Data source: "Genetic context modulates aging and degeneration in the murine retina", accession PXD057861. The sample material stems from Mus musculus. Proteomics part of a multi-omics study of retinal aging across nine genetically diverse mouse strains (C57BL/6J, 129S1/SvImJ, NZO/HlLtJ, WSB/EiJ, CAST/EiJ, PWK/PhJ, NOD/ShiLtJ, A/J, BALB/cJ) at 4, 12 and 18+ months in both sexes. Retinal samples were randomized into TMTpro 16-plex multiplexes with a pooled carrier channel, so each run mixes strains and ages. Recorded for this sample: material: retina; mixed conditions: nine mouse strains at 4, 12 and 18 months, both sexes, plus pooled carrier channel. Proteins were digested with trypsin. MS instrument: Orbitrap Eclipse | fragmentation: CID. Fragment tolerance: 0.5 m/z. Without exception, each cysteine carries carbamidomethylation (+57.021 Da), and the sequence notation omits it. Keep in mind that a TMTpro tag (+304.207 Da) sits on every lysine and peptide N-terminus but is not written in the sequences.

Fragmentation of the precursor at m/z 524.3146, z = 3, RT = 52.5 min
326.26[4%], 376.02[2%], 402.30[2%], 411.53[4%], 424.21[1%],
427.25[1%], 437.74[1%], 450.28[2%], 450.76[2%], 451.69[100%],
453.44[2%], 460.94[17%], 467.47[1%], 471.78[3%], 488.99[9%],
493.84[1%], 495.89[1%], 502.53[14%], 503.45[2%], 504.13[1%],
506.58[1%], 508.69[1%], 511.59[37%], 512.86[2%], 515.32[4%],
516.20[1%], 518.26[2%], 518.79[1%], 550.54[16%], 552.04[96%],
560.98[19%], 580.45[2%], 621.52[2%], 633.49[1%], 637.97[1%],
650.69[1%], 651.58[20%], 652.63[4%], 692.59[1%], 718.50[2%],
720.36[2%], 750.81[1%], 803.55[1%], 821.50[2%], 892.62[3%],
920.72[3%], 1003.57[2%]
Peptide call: TEGGATVTVK 99%
Calculated monoisotopic mass: 1569.9223 Da
Protein: Myosin-4 (Myh4, Q5SX39)
Organism: Mus musculus
Precursor neutral mass: 1569.922 Da
Residues the ladder does not order: T1-A5
Peak annotations: 326.26: y3²⁺, 376.02: y4²⁺, 402.30: b6-H2O²⁺, 411.53: b6²⁺, 451.69: y1, 460.94: b7²⁺, 502.53: b8-H2O²⁺, 511.59: b8²⁺, 550.54: y2, 552.04: b9-H2O²⁺, 560.98: b9²⁺, 651.58: y3, 652.63: y3 13C, 720.36: b5, 821.50: b6, 920.72: b7